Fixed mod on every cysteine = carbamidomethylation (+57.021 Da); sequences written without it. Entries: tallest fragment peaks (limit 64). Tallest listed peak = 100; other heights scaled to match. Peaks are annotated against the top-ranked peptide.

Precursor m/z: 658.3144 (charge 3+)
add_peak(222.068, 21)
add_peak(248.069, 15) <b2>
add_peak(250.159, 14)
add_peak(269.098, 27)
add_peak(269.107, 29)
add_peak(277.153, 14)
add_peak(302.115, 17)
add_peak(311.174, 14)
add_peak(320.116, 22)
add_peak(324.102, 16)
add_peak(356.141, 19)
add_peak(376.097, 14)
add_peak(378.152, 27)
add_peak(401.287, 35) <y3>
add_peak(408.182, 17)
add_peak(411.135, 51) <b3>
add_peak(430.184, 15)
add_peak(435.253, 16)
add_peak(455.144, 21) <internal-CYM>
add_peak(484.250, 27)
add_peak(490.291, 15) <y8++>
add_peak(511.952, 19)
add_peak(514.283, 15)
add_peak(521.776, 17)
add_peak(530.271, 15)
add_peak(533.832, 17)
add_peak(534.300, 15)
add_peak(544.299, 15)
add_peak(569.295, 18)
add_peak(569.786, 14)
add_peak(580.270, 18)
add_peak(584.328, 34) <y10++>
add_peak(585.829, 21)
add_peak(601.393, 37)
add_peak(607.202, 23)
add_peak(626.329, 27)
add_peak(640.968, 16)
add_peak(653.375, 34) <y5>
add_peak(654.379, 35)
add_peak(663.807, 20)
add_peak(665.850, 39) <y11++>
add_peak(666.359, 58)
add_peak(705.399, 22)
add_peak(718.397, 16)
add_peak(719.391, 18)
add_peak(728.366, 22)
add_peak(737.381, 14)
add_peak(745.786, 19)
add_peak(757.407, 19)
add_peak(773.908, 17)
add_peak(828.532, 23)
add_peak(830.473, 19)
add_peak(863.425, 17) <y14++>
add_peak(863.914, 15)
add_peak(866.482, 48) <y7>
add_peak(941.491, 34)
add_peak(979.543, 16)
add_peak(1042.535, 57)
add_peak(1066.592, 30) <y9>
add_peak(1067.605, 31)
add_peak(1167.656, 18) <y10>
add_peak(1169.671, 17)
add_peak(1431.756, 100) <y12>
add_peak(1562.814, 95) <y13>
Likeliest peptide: SCYMTYTSLNVHDILR (0.99)
Elemental formula: C85H133N23O27S2
Monoisotopic mass: 1971.9183 Da
Share of listed intensity explained: 34%
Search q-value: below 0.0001
Protein match: tRNA uridine 5-carboxymethylaminomethyl modification enzyme MnmG (mnmG, A5FL86)
Order taken from the database: S1-C2, N10-V11, H12-D13, I14-R16

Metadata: Sampled organism(s): Flavobacterium johnsoniae. Sample details: medium: CYE medium. Proteins were cut into peptides with trypsin. Spectrometer: timsTOF Pro.